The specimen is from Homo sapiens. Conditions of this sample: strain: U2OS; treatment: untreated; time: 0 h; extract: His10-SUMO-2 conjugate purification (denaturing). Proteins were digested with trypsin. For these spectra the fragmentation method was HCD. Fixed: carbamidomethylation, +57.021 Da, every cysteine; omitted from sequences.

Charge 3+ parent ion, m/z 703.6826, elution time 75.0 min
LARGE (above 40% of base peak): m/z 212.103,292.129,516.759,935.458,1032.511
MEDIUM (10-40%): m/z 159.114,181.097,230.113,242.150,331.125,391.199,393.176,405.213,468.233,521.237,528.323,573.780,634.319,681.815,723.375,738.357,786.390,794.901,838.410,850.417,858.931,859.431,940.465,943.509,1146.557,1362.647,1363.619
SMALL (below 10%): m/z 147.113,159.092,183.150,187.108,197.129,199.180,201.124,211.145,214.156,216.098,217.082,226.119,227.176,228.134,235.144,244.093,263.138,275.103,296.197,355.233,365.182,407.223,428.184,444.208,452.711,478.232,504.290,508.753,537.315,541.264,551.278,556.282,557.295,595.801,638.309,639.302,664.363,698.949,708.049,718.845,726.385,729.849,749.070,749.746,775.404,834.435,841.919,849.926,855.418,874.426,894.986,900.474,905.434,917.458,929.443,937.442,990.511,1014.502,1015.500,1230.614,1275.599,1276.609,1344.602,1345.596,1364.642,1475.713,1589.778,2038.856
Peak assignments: {"147.113": "y1", "537.315": "y4", "723.375": "y6", "838.410": "y7", "935.458": "y8", "468.233": "y8++", "1032.511": "y9", "516.759": "y9++", "1146.557": "y10", "573.780": "y10++", "1275.599": "y11", "681.815": "y12++", "1475.713": "y13", "738.357": "y13++", "794.901": "y14++", "858.931": "y15++", "940.465": "y16++", "230.113": "b2", "393.176": "b3", "521.237": "b4", "634.319": "b5", "834.435": "b7", "1014.502": "y9-H2O", "1345.596": "y12-NH3", "729.849": "y13-NH3++", "786.390": "y14-NH3++", "849.926": "y15-H2O++", "850.417": "y15-NH3++", "212.103": "b2-H2O", "929.443": "b16-H2O++", "365.182": "a3", "199.180": "int LL-CO", "201.124": "int LS", "214.156": "int QL-CO", "216.098": "int EN-CO", "217.082": "int SE", "227.176": "int LL", "235.144": "int VY-CO", "242.150": "int QL", "244.093": "int EN", "263.138": "int VY", "292.129": "int YQ", "331.125": "int SEN", "355.233": "int QLL", "391.199": "int VYQ", "405.213": "int YQL", "444.208": "int LSEN", "859.431": "y15++ isotope", "1015.500": "y9-H2O isotope", "1276.609": "y11 isotope"}
Shortlist:
1) [Carbamyl]-SVYQLLSENPPDGERFSK (confidence 99%)
Chemical formula: C92H141N25O32; Calculated mass: 2108.0174 Da; Observed mass: 2108.026 Da; Stretches of unproven order: S1-V2, G13-E14, R15-S17